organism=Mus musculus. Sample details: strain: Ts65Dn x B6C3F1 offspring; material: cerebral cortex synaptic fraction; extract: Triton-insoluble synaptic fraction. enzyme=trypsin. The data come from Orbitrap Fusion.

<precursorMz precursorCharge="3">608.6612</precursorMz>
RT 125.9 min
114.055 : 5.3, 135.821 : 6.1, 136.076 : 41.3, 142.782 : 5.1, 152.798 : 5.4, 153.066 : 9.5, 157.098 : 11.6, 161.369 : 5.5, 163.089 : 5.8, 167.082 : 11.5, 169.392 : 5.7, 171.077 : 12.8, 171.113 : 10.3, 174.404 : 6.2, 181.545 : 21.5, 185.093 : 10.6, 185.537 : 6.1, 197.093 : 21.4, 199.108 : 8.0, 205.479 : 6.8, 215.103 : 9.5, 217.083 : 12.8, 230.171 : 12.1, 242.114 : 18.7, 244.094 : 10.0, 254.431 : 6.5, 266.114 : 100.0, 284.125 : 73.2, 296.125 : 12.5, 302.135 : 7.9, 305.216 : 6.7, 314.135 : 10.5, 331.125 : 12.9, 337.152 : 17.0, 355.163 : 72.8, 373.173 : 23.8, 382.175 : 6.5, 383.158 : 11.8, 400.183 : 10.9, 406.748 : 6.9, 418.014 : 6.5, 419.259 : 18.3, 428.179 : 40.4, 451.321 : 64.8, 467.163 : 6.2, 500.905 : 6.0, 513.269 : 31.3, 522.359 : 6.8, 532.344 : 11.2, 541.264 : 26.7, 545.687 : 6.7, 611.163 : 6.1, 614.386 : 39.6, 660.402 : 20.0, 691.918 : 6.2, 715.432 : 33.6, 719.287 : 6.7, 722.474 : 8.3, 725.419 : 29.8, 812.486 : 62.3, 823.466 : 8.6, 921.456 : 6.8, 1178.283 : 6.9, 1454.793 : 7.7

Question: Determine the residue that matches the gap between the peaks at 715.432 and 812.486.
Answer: Spacing 97.054 -> proline (P), residue mass 97.053.

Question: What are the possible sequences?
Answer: (+42.01)-ATSAVPSENLPTYK(+304.21) [high]

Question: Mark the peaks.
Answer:
b(1): 114.055
imm. Y: 136.076
int(PS-CO): 157.098
int(PS-H2O): 167.082
int(AV): 171.113
int(PS): 185.093
b(2)-H2O: 197.093
int(PT): 199.108
b(2): 215.103
int(SE): 217.083
int(EN): 244.094
b(3)-H2O: 284.125
int(PSE-H2O): 296.125
b(3): 302.135
intact tag: 305.216
int(PSE): 314.135
int(SEN): 331.125
b(4)-H2O: 355.163
b(4): 373.173
y(4) 2+: 406.748
int(PSEN): 428.179
y(1): 451.321
int(PSENL): 541.264
y(2): 614.386
y(3): 715.432
y(4): 812.486

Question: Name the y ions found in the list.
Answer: y1, y2, y3 and y4.

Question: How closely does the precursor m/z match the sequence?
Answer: Compared with the calculated m/z (608.6619), the error amounts to -1.1 ppm.

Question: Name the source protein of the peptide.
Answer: Ras-related protein M-Ras (Mras, O08989), residues 2 to 15.

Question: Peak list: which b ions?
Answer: b1, b2, b3 and b4.